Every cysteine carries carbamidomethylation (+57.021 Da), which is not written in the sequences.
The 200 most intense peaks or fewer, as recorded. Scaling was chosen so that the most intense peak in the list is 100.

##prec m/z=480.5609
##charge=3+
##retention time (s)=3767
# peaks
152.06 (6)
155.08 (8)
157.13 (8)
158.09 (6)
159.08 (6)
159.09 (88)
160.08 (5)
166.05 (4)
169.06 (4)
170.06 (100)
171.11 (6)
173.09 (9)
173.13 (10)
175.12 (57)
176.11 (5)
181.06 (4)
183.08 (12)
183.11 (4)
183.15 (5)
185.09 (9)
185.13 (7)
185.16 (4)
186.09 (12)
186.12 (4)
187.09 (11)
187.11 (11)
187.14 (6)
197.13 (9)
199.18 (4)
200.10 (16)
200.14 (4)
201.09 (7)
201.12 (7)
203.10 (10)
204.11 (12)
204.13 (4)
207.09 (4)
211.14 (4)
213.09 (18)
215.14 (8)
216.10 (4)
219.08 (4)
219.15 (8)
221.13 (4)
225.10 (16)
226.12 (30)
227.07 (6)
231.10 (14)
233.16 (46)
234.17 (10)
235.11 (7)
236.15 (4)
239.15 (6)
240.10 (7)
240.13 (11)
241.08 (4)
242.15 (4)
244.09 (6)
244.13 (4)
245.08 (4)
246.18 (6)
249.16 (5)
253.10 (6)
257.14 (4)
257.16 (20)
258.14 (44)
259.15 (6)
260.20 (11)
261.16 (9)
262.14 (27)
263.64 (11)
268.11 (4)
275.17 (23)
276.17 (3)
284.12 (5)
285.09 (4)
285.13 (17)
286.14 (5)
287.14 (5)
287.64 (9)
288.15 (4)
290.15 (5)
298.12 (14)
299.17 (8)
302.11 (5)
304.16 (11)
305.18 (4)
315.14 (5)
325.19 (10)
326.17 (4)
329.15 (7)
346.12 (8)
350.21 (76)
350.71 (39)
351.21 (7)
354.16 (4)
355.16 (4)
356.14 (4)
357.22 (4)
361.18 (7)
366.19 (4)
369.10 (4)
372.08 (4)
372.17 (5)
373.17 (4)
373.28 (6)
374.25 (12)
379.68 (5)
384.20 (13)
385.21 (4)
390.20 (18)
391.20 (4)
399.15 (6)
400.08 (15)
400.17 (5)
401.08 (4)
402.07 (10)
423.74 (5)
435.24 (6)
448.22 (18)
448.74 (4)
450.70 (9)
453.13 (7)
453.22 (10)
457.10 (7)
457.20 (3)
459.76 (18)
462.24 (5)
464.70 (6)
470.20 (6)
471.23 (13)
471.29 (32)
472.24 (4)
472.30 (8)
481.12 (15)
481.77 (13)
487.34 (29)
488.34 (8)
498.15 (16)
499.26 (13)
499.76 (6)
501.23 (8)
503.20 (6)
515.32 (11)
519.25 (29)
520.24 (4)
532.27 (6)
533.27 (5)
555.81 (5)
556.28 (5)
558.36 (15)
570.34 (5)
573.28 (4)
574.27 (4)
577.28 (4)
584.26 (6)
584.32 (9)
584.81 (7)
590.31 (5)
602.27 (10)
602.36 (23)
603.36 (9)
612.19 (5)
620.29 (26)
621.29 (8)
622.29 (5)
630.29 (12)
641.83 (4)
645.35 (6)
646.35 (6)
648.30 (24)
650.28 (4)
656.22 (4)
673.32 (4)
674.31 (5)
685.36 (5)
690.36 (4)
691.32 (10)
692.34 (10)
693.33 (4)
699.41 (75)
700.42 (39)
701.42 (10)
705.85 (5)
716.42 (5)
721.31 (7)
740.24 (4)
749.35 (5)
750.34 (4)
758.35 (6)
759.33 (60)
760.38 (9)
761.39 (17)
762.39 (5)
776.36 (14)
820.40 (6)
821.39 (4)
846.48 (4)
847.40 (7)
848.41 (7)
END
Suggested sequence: VFHSMFATEDQK (0.90)
Calculated mass: 1438.6551 Da; Backbone bonds with an ion: 7 of 11; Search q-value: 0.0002; Protein match: enoyl-CoA hydratase (SPO0147, Q5LWT8); Protein positions: 230-241; Protein's organism: Ruegeria pomeroyi; Neutral mass: 1438.661 Da
Peaks accounted for: 258.14: y2-NH3+, 620.29: y5+, 275.17: y2+, 257.16: y2-H2O+, 390.20: y3+, 384.20: b3+, 471.23: b4+, 187.09: y3-NH3++, 691.32: y6+, 453.22: b4-H2O+, 602.27: b5+, 501.23: y4-H2O+, 219.15: a2+, 621.29: y5+ isotope, 259.15: y2-NH3+ isotope, 622.29: y5+ 2nd isotope, 749.35: b6+, 673.32: y6-H2O+, 472.24: b4+ isotope, 391.20: y3+ isotope, 366.19: b3-H2O+, 276.17: y2+ isotope

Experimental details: The study's record names Alteromonas macleodii and Ruegeria pomeroyi DSS-3. Recorded for this sample: strain: DSS-3; material: cells; medium: glucose + acetate. The protease used was trypsin. Mass spectrometer: Orbitrap Fusion.